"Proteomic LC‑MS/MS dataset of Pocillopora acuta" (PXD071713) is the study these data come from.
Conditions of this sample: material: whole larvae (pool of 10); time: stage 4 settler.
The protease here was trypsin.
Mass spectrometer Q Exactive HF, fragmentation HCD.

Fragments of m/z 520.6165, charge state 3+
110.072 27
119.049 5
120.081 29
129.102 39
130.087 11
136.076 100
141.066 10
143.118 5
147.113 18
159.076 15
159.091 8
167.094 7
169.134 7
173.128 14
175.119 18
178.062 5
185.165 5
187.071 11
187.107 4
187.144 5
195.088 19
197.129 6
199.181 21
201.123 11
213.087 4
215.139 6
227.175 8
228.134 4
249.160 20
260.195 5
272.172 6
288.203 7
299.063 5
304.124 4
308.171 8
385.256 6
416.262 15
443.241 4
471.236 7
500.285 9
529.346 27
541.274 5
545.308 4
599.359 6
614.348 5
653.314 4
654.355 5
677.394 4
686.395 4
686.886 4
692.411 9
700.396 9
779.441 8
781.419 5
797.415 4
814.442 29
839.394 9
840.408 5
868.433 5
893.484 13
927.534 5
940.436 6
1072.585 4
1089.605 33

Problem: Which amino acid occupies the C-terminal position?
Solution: R, that is, arginine.

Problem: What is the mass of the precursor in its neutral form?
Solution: 1558.828 Da, obtained as 3 × (m/z − 1.00728).

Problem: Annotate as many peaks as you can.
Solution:
110.07 → imm H
136.08 → imm Y
167.09 → internal-GH-CO
169.13 → internal-PV-CO
175.12 → y1
195.09 → internal-GH
197.13 → internal-PV
249.16 → a2
288.20 → y2
308.17 → internal-LGH
416.26 → y3
443.24 → a4
471.24 → b4
529.35 → y4
545.31 → y9^2+
692.41 → y5
779.44 → y6
868.43 → b8
893.48 → y7
1072.59 → y9-NH3
1089.61 → y9

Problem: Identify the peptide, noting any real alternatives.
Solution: {"YLGHPVNSYLQIR": "99%"}